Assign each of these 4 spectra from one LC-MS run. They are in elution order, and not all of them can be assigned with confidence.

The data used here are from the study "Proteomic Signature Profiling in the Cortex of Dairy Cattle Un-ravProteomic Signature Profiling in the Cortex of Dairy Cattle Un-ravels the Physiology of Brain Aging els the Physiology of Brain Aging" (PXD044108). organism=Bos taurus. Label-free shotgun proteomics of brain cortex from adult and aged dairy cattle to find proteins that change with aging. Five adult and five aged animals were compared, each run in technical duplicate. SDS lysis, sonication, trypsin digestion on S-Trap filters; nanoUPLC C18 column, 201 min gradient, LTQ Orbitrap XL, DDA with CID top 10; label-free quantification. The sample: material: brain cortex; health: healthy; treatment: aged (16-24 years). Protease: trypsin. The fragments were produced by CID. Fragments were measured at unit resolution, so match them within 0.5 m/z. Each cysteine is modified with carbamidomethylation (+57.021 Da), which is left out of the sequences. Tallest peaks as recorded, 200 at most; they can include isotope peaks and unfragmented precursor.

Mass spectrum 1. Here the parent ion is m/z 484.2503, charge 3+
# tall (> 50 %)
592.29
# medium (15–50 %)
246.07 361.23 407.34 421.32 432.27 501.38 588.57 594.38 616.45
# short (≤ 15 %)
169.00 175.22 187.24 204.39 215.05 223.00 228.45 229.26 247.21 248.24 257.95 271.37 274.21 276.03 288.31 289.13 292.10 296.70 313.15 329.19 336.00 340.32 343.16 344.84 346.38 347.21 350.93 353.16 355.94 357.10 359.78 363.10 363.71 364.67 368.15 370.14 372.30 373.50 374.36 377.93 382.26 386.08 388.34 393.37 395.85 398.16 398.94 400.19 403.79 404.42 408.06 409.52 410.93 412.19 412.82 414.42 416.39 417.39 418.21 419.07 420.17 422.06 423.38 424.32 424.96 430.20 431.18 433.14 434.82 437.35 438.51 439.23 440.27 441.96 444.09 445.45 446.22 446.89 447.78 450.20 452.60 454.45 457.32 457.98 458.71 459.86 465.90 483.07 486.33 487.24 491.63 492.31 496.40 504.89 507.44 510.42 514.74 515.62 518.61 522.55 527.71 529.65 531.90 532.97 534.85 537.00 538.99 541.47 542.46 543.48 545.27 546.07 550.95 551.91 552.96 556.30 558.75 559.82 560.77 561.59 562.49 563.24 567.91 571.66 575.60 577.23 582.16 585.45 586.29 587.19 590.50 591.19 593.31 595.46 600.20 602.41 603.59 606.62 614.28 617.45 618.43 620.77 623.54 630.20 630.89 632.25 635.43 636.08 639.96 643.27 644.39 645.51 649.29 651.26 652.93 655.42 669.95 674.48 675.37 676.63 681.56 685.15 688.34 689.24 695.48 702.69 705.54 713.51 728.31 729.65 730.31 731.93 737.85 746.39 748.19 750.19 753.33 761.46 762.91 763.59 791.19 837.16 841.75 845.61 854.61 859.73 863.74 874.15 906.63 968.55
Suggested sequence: STVGLQCLRSDSK 50%; or something unlisted 50%
Identified fragments: 296.70 y5²⁺ | 418.21 y4-H2O | 419.07 y4-H2O iso1 | 421.32 b8-H2O²⁺ | 430.20 b8²⁺ or a5 | 592.29 y5 | 593.31 y5 iso1 | 652.93 b12²⁺ | 746.39 b7

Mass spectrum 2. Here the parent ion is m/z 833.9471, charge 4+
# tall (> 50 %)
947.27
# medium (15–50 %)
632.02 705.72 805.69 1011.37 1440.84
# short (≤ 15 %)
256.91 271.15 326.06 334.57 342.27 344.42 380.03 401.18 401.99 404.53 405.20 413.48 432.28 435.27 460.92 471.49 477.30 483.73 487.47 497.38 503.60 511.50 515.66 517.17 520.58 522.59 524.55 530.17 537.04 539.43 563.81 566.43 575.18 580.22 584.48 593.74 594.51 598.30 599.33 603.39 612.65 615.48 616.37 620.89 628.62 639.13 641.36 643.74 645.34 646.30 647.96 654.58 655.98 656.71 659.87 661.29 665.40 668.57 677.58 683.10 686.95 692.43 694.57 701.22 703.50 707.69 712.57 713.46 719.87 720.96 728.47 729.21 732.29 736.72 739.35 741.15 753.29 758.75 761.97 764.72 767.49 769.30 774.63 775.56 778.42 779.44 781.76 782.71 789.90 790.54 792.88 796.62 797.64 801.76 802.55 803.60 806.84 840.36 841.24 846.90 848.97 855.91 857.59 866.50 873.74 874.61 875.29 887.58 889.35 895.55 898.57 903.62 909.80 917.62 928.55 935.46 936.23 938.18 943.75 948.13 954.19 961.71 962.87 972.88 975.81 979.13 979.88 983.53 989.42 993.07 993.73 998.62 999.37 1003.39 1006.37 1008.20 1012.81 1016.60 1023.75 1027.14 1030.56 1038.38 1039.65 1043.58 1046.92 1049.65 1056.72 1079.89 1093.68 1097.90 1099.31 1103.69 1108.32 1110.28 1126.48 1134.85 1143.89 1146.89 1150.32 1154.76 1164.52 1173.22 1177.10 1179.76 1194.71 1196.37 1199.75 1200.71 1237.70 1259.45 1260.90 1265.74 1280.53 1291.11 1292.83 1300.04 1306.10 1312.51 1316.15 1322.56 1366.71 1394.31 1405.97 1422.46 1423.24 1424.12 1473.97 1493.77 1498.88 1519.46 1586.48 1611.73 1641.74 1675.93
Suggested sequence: ILSAQAQLSGQGSAQPSVEAPATPRPTATQLTR 90%
Identified fragments: 584.48 b6 | 632.02 y18³⁺ | 705.72 y13²⁺ | 712.57 b7 | 713.46 b7 iso1 | 805.69 y15²⁺ | 874.61 y26³⁺ | 898.57 y17²⁺ | 917.62 y27³⁺ | 938.18 y18-H2O²⁺ | 947.27 y18²⁺ | 1011.37 y19²⁺ or b21²⁺ | 1440.84 b15

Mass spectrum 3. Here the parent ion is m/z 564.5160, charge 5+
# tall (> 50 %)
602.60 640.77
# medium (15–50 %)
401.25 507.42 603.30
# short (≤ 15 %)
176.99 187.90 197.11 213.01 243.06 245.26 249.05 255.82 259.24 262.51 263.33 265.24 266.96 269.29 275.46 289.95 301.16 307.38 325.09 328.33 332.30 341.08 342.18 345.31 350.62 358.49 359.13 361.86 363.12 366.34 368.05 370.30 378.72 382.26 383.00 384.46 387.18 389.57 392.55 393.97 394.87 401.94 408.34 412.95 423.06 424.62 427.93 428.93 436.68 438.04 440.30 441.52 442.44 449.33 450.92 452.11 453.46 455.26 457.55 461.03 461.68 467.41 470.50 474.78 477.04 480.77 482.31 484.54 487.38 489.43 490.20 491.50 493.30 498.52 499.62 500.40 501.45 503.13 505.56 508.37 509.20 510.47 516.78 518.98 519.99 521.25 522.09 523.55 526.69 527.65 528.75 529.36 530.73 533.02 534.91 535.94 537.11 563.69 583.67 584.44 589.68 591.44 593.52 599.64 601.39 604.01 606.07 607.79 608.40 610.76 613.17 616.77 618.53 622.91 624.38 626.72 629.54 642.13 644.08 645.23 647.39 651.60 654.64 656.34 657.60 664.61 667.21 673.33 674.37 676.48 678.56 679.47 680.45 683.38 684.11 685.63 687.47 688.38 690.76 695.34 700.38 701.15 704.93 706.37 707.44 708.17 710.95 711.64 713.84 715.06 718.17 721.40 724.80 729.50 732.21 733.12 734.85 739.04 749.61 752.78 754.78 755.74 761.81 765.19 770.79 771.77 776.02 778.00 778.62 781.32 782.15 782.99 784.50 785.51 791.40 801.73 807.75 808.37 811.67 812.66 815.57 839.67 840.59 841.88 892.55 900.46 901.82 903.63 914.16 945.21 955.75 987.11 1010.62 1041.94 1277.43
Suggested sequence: NKDDQVTVIGAGVTLHEALAAADLLKR 99%
Identified fragments: 401.25 b7²⁺ | 450.92 b8²⁺ | 507.42 b9²⁺ | 529.36 y4 | 601.39 b5 | 602.60 y18³⁺ | 654.64 y12²⁺ or b19³⁺ | 700.38 b6 | 707.44 y21³⁺ | 761.81 y14²⁺ | 900.46 b8 | 903.63 y18²⁺

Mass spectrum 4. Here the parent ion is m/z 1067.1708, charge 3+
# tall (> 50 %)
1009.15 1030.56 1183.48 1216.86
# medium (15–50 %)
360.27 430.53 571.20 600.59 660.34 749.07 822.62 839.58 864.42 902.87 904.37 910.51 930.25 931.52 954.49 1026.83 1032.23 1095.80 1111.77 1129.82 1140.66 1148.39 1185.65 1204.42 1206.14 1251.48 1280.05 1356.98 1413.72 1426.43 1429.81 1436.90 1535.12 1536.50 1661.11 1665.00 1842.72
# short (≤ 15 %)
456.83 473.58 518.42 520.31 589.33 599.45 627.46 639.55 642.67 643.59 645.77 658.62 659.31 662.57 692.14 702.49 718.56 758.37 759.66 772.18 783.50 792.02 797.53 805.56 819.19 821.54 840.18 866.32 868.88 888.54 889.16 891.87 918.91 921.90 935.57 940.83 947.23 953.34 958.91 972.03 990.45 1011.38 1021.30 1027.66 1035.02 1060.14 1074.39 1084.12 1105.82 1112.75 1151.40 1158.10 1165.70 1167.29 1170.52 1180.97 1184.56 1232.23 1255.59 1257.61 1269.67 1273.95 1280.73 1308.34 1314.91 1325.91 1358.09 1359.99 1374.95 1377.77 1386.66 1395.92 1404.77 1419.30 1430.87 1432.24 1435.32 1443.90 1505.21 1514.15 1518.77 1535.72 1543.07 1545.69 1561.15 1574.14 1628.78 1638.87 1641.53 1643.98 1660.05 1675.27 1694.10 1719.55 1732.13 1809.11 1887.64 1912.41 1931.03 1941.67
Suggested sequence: FMNCGQTCIAPDYVLCEPSLQDLIVQK 90%
Identified fragments: 600.59 y5 | 772.18 y13²⁺ | 902.87 y15²⁺ | 1009.15 y17²⁺ | 1030.56 b17²⁺ | 1140.66 y10 | 1183.48 b10 | 1184.56 b10 iso1 | 1269.67 y11 | 1280.73 b11 | 1356.98 b23²⁺ | 1413.72 b24²⁺ | 1429.81 y12 | 1430.87 y12 iso1